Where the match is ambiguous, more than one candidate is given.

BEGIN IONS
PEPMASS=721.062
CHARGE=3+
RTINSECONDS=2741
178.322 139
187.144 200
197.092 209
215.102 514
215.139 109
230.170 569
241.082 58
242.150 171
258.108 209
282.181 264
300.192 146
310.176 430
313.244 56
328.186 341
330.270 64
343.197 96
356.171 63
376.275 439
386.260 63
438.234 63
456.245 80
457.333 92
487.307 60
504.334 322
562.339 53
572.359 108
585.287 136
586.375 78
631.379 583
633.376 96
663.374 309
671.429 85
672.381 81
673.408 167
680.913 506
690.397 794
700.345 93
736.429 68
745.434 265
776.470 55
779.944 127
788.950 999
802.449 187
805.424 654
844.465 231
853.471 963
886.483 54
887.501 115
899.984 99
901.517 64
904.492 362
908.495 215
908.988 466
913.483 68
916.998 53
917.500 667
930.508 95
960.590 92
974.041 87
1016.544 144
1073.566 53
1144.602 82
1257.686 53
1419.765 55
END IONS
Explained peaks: 187.144 int(TL-CO), 197.092 b2-H2O, 215.102 b2, 215.139 int(TL), 230.170 tag ion, 242.150 int(LQ), 258.108 int(QE), 300.192 a3, 310.176 b3-H2O, 328.186 b3, 343.197 int(TLQ), 376.275 y1, 438.234 b4-H2O, 456.245 b4, 457.333 int(VK(+229.16)), 487.307 y2-NH3, 504.334 y2, 572.359 int(K(+229.16)VD), 585.287 b5, 586.375 int(EVK(+229.16)), 631.379 y7++, 633.376 y3, 671.429 int(VK(+229.16)VD), 672.381 y4-H2O, 673.408 int(SEVK(+229.16)), 680.913 y8++, 690.397 y4, 736.429 y9-H2O++, 745.434 y9++, 779.944 y10-H2O++, 788.950 y10++, 805.424 y5, 844.465 y11-H2O++, 853.471 y11++, 886.483 y6-H2O, 904.492 y6, 908.495 y12-H2O++, 908.988 y12-NH3++, 917.500 y12++, 974.041 y13++, 1257.686 b9
ID: (+42.01)-ATLQESEVK(+229.16)VDGEQK(+229.16) (0.99)
Elemental formula: C87[13C]8H159N21[15N]2O33
Bond coverage: 13 of 14
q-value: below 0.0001

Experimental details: The origin of the sample is Mus musculus. Sample conditions: strain: C57BL/6J; material: quadriceps muscle; extract: TiO2 phosphopeptide enrichment (acetyl-lysine flow-through); sex: female; mixed groups: young, aged, aged + Corylin, pooled reference. The enzyme used for digestion was trypsin. Data were collected on Orbitrap Fusion Lumos.